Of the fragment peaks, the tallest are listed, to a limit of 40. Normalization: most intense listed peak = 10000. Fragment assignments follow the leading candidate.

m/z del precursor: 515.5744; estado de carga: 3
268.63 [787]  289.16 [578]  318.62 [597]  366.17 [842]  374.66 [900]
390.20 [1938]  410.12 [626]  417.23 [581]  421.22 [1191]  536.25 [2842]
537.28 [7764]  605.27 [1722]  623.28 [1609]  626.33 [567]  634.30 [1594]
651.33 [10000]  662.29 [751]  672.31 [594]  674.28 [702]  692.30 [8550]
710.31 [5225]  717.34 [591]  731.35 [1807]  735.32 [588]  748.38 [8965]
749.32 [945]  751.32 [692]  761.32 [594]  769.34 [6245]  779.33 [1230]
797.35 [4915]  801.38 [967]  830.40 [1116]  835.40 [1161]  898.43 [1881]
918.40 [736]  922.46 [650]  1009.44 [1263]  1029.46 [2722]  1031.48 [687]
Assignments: 289.16 y2+, 537.28 y4+, 651.33 y5+, 748.38 y6+, 835.40 y7+, 421.22 b3+, 536.25 b4+, 268.63 b4++, 623.28 b5+, 710.31 b6+, 797.35 b7+, 634.30 y5-NH3+, 731.35 y6-NH3+, 605.27 b5-H2O+, 692.30 b6-H2O+, 779.33 b7-H2O+, 769.34 a7+
Peptide: RTYDSSSPNFTNR (confidence 99%)
PTMs: none; Formula: C64H97N21O24; Calculated mass: 1543.7015 Da; Precursor mass error: -0.1 ppm; Matched intensity: 75%; Bonds covered: 8 of 12; Taxon: Flavobacterium johnsoniae; Neutral mass: 1543.701 Da; Peptide ends: one end was not made by the enzyme; Order taken from the database: R1-Y3, F10-T11, N12-R13

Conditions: The sample was prepared from Flavobacterium johnsoniae. Protease: trypsin. Run on timsTOF Pro.